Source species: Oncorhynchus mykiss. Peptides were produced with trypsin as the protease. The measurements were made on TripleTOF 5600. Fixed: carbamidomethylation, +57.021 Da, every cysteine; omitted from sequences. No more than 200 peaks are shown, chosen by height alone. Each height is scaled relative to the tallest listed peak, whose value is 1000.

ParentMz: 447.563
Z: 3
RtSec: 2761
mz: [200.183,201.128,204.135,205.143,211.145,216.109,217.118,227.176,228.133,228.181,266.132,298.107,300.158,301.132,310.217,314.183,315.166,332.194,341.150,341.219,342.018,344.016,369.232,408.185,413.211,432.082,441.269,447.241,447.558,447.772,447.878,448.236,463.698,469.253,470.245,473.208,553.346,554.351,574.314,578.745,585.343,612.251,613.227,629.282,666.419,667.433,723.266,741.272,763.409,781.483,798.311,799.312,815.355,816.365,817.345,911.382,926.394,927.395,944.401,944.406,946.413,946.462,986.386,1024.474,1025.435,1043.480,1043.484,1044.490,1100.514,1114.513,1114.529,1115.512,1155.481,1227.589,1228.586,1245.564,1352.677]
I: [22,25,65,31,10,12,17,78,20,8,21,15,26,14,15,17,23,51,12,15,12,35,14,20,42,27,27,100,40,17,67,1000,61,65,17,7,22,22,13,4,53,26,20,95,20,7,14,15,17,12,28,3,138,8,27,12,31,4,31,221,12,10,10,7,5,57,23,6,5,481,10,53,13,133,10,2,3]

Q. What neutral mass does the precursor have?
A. The neutral mass is 1339.667 Da, from (m/z − 1.00728) × 3.

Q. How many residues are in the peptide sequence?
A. 11 amino acid residues.

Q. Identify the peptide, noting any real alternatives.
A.
  LLAVEWCHQGK [99%]

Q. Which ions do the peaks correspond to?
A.
- 204.135: y(2)
- 227.176: b(2)
- 228.181: b(2)+i
- 300.158: int AVE
- 314.183: y(3)-H2O
- 315.166: y(3)-NH3
- 332.194: y(3)
- 408.185: y(6)²⁺
- 463.698: y(7)-H2O²⁺
- 469.253: y(4)
- 612.251: y(5)-NH3
- 629.282: y(5)
- 815.355: y(6)
- 816.365: y(6)+i
- 926.394: y(7)-H2O
- 927.395: y(7)-H2O+i
- 944.406: y(7)
- 1043.480: y(8)
- 1044.490: y(8)+i
- 1114.513: y(9)
- 1115.512: y(9)+i
- 1227.589: y(10)
- 1228.586: y(10)+i

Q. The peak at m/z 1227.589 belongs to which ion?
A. You are looking at y(10) at m/z 1227.589, which corresponds to the last 10 residues (LAVEWCHQGK), charge 1+.

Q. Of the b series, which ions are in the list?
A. b2.